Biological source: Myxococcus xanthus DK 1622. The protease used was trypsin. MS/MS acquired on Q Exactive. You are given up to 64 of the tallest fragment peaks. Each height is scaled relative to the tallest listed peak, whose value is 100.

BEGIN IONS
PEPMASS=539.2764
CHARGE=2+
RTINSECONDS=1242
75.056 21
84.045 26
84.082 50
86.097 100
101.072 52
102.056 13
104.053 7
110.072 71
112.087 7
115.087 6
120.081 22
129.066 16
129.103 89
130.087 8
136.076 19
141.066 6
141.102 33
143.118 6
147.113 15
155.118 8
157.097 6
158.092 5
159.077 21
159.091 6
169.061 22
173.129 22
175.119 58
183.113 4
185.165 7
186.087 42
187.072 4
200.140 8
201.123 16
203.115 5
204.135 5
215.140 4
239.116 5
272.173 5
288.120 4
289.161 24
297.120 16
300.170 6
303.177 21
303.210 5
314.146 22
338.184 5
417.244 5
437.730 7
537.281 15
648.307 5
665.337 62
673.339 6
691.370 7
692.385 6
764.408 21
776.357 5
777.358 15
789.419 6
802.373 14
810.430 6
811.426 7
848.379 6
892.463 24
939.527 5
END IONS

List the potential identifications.
1) GQQVGAFNTR	near certain, 99%

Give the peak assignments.
84.045: imm(Q-NH3); 101.072: imm(Q); 112.087: imm(R-NH3); 120.081: imm(F); 158.092: a2; 169.061: b2-NH3; 175.119: y1; 186.087: b2; 297.120: b3-NH3; 314.146: b3; 437.730: y8-H2O^2; 537.281: y4; 648.307: y6-NH3; 665.337: y6; 764.408: y7; 892.463: y8

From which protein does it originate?
Nicotinamidase (MXAN_5574, Q1D0W0), residues 219 to 228.

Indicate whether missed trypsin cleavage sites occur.
Zero missed sites.

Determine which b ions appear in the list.
b2 and b3.